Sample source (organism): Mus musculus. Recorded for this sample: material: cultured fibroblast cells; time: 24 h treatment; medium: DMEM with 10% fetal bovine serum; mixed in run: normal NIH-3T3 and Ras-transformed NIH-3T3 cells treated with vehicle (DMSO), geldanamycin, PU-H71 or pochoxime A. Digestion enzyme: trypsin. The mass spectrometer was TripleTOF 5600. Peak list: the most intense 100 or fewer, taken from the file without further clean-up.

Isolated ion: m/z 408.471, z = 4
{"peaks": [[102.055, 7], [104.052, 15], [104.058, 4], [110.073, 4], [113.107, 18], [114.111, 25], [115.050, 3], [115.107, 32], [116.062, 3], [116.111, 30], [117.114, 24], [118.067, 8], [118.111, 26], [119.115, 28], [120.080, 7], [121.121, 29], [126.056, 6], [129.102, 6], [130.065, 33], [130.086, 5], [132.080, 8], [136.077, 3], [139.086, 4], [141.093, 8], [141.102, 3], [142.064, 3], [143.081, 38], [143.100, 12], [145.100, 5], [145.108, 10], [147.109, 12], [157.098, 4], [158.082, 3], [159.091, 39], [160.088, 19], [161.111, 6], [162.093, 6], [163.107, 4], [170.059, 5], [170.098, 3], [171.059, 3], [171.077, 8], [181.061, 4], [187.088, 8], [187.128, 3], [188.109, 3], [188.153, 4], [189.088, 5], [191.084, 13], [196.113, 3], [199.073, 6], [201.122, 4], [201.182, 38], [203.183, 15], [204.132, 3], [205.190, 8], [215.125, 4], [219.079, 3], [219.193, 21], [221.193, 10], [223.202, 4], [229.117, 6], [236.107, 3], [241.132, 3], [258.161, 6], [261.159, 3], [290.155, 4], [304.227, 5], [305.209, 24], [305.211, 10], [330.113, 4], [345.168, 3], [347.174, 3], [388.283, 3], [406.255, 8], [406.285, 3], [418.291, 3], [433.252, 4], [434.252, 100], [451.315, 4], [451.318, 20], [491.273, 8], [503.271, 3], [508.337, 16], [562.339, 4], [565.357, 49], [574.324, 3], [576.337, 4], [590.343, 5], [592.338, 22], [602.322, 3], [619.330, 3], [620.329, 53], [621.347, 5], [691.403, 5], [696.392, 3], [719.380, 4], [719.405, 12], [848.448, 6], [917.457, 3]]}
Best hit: (itraq8)-EWVESMGGK(itraq8) 0.99
Calculated monoisotopic mass: 1629.8646 Da; Share of listed intensity explained: 53%; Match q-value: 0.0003; From protein: Hsc70-interacting protein (St13, Q99L47); Residues: 33-41; Organism: Mus musculus; Neutral mass: 1629.855 Da; Order not shown by the fragments: none
Labelled peaks:
102.055: immonium E
104.052: immonium M
113.107: reporter ion
114.111: reporter ion
115.107: reporter ion
116.111: reporter ion
117.114: reporter ion
118.111: reporter ion
119.115: reporter ion
121.121: reporter ion
159.091: immonium W
305.211: tag ion
406.255: a(1)
434.252: b(1)
451.318: y(1)
508.337: y(2)
565.357: y(3)
592.338: a(2)
602.322: b(2)-18
620.329: b(2)
691.403: a(3)
696.392: y(4)
719.405: b(3)
848.448: b(4)
917.457: b(5)-18